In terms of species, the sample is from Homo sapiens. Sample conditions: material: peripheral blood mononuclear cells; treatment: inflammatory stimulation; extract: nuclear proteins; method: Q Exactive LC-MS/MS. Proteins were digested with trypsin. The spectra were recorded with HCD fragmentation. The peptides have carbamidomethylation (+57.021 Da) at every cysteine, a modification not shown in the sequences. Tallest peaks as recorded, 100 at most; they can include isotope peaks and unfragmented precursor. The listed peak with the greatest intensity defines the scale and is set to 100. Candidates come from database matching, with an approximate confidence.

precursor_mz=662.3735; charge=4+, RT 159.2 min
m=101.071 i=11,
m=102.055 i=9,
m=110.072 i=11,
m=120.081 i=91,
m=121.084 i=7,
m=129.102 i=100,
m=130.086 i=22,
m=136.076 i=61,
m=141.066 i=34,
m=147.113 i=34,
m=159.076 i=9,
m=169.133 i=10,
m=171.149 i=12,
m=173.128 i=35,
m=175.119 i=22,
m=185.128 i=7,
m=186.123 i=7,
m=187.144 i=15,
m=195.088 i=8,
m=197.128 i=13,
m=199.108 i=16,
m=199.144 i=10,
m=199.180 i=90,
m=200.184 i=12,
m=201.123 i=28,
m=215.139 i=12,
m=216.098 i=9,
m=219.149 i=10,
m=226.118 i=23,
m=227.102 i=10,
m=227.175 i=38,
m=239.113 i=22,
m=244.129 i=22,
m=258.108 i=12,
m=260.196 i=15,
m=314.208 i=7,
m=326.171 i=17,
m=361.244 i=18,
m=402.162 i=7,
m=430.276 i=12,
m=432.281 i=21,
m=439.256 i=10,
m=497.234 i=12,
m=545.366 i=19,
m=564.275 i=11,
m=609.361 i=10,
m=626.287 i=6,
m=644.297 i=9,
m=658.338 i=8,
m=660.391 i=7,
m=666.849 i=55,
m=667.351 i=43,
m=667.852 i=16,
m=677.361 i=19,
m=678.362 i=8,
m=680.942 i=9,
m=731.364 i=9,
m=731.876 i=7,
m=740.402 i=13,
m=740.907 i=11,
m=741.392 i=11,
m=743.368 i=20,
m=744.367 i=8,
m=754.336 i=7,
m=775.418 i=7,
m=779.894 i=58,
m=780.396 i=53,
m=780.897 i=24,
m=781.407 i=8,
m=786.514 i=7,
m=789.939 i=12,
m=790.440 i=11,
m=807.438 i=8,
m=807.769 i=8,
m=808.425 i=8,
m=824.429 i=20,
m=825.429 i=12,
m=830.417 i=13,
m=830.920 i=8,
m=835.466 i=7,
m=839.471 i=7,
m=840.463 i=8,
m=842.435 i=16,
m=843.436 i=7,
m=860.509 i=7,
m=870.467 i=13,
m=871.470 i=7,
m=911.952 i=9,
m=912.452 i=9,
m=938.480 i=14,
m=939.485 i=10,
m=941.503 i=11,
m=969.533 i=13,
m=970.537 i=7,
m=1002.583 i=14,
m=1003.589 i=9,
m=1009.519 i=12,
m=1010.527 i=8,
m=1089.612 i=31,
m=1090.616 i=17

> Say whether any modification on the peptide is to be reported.
None to report.

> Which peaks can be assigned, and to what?
147.113 y1 | 260.196 y2 | 361.244 y3 | 432.281 y4 | 545.366 y5 | 786.514 y7 | 1002.583 y9 | 1089.612 y10 | 609.361 y11^2 | 740.402 y13^2 | 789.939 y14^2 | 839.471 y15^2 | 807.438 y23^3 | 227.175 b2 | 870.467 b9 | 969.533 b10 | 129.102 y1-H2O | 130.086 y1-NH3 | 199.180 a2 | 216.098 int. TGG | 101.071 imm. Q | 102.055 imm. E | 120.081 imm. F | 121.084 imm. F iso1 | 200.184 a2 iso1 | 740.907 y13^2 iso1 | 790.440 y14^2 iso1 | 807.769 y23^3 iso1 | 871.470 b9 iso1 | 970.537 b10 iso1 | 1003.589 y9 iso1 | 1090.616 y10 iso1

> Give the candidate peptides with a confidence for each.
ILTGGADKNVVVFDKSSEQILATLK
Est. probability: 99%

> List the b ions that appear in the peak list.
b2, b9 and b10.

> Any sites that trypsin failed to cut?
2, namely after K8 and K15.